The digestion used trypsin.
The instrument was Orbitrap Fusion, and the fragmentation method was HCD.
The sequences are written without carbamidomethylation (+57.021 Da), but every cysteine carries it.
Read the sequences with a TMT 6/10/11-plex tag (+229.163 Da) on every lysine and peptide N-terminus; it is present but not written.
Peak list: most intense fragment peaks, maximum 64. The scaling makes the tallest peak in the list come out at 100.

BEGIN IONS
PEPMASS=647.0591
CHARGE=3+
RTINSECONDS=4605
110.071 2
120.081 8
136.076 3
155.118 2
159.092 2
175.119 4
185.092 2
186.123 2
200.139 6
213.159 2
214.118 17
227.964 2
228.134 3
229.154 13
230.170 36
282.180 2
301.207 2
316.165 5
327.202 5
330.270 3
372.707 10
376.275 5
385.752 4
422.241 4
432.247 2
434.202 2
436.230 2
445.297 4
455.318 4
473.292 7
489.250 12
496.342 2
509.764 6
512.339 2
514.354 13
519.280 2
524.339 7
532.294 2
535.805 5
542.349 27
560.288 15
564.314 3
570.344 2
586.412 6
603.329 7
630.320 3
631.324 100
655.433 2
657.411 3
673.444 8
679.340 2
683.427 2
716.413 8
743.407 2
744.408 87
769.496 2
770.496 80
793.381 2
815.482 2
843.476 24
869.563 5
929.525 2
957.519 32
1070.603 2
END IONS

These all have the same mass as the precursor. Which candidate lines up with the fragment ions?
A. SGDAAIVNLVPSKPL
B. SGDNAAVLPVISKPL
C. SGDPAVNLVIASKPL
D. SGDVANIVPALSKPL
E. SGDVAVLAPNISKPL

A. b and y ions matched in the spectrum: 13 for A, 5 for B, 4 for C, 4 for D and 4 for E.

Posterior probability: 99%
Assigned peaks: 229.154 -> y(2), 586.412 -> y(3), 673.444 -> y(4), 770.496 -> y(5), 385.752 -> y(5)++, 869.563 -> y(6), 489.250 -> b(3), 560.288 -> b(4), 631.324 -> b(5), 744.408 -> b(6), 843.476 -> b(7), 957.519 -> b(8), 1070.603 -> b(9), 655.433 -> y(4)-H2O, 532.294 -> a(4), 603.329 -> a(5), 716.413 -> a(6), 815.482 -> a(7), 929.525 -> a(8), 185.092 -> internal PS, 186.123 -> internal VN-CO, 200.139 -> internal NL-CO, 213.159 -> internal IV, 214.118 -> internal VN, 228.134 -> internal NL, 327.202 -> internal IVN, 445.297 -> internal SK, 455.318 -> internal KP, 524.339 -> internal PSK-H2O, 542.349 -> internal PSK, 230.170 -> tag ion